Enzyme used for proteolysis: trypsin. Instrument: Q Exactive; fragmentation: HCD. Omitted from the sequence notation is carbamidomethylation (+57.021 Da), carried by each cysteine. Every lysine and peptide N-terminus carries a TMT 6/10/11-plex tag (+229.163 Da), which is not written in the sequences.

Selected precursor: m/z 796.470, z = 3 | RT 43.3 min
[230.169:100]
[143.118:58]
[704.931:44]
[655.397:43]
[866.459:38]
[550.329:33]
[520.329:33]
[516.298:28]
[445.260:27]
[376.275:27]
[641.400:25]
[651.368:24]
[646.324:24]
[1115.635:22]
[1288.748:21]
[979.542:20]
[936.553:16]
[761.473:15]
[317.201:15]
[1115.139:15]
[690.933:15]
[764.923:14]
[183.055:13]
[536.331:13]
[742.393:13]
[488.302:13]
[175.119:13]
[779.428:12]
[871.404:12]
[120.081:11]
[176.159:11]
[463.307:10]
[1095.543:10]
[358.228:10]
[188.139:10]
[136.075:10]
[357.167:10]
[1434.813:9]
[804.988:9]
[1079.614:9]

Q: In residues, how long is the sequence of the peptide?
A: Its length is 16 residues.

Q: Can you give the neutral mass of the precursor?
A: 2386.388 Da, obtained as 3 × (m/z − 1.00728).

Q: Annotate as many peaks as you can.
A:
376.28	y1
463.31	y2
520.33	y3
651.37	y4
779.43	y5
866.46	y6
979.54	y7
1288.75	y10
936.55	y13++
317.20	b1
445.26	b2
516.30	b3
742.39	b5
550.33	b6++
655.40	b8++
704.93	b9++
761.47	b10++
804.99	b11++
488.30	a3
230.17	intact tag

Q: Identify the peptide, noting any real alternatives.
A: SQAPEKPLVISQMGSK
Confidence in the match: confident, 99%